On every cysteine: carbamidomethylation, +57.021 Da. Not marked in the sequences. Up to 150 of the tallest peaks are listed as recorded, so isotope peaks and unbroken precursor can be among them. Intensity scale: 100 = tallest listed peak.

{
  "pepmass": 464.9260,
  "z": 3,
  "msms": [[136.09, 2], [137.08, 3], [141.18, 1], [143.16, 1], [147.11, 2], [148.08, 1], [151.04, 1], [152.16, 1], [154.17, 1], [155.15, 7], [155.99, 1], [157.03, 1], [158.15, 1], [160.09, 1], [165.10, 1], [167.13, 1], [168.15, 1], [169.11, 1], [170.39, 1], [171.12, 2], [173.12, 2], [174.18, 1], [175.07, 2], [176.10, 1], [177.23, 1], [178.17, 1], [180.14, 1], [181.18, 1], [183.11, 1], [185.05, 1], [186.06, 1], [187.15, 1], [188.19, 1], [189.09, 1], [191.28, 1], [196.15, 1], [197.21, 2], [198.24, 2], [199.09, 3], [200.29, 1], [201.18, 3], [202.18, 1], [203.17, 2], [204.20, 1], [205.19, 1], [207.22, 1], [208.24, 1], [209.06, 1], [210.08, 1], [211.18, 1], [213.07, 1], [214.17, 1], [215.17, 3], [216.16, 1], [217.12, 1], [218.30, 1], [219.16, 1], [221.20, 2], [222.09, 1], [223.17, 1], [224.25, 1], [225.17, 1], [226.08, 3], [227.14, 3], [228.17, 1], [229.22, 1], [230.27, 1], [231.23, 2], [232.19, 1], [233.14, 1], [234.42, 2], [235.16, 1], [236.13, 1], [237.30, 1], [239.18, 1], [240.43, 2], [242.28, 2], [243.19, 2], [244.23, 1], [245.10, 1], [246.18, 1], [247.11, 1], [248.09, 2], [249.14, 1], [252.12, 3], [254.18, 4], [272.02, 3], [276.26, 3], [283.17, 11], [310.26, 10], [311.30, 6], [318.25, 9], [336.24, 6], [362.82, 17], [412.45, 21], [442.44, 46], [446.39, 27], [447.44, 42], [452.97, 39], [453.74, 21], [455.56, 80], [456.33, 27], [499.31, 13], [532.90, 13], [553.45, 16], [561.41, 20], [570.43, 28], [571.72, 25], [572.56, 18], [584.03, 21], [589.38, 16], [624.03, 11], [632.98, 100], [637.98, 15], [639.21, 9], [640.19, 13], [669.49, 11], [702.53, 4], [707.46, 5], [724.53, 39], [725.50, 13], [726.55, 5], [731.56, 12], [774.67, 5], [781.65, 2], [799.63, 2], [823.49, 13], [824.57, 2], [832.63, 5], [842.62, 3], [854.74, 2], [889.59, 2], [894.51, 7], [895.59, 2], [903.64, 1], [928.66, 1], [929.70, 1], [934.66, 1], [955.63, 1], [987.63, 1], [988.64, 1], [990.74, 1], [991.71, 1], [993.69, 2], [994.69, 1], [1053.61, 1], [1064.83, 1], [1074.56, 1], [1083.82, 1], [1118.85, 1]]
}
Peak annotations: imm. Y = 136.09, y1 = 147.11, y2 = 310.26, y5^2 = 362.82, y6^2 = 412.45, y3 = 447.44, b5 = 499.31, y9^2 = 532.90, b6-17 = 553.45, y4 = 561.41, b6 = 570.43, y10^2 = 589.38, b11^2 or y11-18^2 = 624.03, y11^2 = 632.98, b7 = 669.49, y5-17 = 707.46, y5 = 724.53, y5 13C = 725.50, y6 = 823.49, y6 13C = 824.57, b8 = 832.63, y7 = 894.51, y7 13C = 895.59
Plausible peptides:
  KSLAVAVYNHYK (very high)
Mods: none | Theoretical neutral mass: 1391.7561 Da | Mass error: +0.0 ppm | Share of listed intensity explained: 44% | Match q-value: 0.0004 | Order not shown by the fragments: A4-V5

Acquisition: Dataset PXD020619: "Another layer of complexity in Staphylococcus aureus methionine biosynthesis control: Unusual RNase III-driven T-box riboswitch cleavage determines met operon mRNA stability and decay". Sample from Staphylococcus aureus subsp. aureus str. Newman. The sample: strain: Newman; material: cells; medium: chemically defined medium without methionine; treatment: methionine addition after methionine deprivation; dose: 10 mM methionine. The protease used was trypsin. The fragment scans are low resolution (about ±0.5 m/z).